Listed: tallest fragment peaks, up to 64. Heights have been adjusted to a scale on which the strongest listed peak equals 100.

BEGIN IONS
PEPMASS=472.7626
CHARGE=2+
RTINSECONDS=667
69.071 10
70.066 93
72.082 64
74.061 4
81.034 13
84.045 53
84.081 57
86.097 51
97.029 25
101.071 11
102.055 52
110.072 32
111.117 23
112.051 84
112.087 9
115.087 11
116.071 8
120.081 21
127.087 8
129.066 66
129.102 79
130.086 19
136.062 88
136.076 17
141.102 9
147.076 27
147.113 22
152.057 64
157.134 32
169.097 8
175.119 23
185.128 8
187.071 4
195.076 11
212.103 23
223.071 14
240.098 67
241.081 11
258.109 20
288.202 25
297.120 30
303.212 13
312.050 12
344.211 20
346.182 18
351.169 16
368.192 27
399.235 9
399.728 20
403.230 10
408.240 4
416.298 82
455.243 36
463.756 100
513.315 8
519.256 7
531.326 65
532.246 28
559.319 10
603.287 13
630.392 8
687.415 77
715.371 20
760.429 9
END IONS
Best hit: EQGVDLRK
Conf.: 99%
Also possible: n/a
Mods: none | Chemical formula: C39H69N13O14 | Intensity explained: 50% | From protein: Chaperone protein DnaK (dnaK, P20442) | Residues: 242-249 | Species: Caulobacter vibrioides | Neutral mass: 943.511 Da
Peak annotations: y1 = 147.113; y2 = 303.212; y3 = 416.298; y4 = 531.326; y5 = 630.392; y6 = 687.415; y6^2 = 344.211; y7^2 = 408.240; b2 = 258.109; y1-H2O = 129.102; y1-NH3 = 130.086; y4-H2O = 513.315; y7-H2O^2 = 399.235; y7-NH3^2 = 399.728; b2-H2O = 240.098; b2-NH3 = 241.081; b3-H2O = 297.120; a1 = 102.055; parent-H2O^2 = 463.756; Imm-V = 72.082; Imm-E-H2O = 84.045; Imm-K-NH3 = 84.081; Imm-L/I = 86.097; Imm-Q = 101.071; Imm-R-NH3 = 112.087
Another precursor seems to contribute: RLATESGPAGEGGGR [z=3] - y1 = 175.119; y4 = 346.182; y6 = 532.246; y7 = 603.287; b7 = 715.371

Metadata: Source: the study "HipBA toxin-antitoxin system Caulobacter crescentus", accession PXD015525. Sample origin: Caulobacter vibrioides NA1000. Recorded for this sample: strain: NA1000; material: cells; genotype: wild type; time: exponential phase; medium: PYE; extract: SCX fraction, IMAC phosphopeptide enrichment. Protease for the digest: trypsin. The instrument was Q Exactive, and the fragmentation method was HCD.